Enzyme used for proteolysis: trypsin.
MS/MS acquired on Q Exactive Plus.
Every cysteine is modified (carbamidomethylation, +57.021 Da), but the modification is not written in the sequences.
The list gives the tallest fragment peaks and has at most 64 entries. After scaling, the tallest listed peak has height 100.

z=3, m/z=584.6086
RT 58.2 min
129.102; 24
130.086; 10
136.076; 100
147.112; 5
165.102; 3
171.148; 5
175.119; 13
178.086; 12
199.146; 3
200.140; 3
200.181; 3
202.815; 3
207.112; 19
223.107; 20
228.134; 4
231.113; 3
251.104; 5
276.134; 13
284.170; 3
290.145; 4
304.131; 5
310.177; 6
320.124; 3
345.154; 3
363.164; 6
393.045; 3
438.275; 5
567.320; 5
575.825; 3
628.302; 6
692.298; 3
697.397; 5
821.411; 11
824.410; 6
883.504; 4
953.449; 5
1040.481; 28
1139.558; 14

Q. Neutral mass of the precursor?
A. M = (m/z − 1.00728) × 3 = 1750.804 Da.

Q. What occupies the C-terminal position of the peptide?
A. The residue is lysine (K).

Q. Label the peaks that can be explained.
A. 147.11 (y1); 310.18 (y2); 438.28 (y3); 567.32 (y4); 824.41 (y6); 953.45 (y7); 1040.48 (y8); 1139.56 (y9); 251.10 (b2); 129.10 (y1-H2O); 130.09 (y1-NH3); 320.12 (b3-H2O); 223.11 (a2); 200.14 (QV-CO internal); 228.13 (QV internal); 276.13 (FQ internal); 345.15 (SFQ-H2O internal); 363.16 (SFQ internal); 136.08 (immonium Y)

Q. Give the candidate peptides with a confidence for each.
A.
1) YSSFQVSEEQEKYK, probability 0.99

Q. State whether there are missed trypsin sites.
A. The peptide has 1, after K12.

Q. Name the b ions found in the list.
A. b2.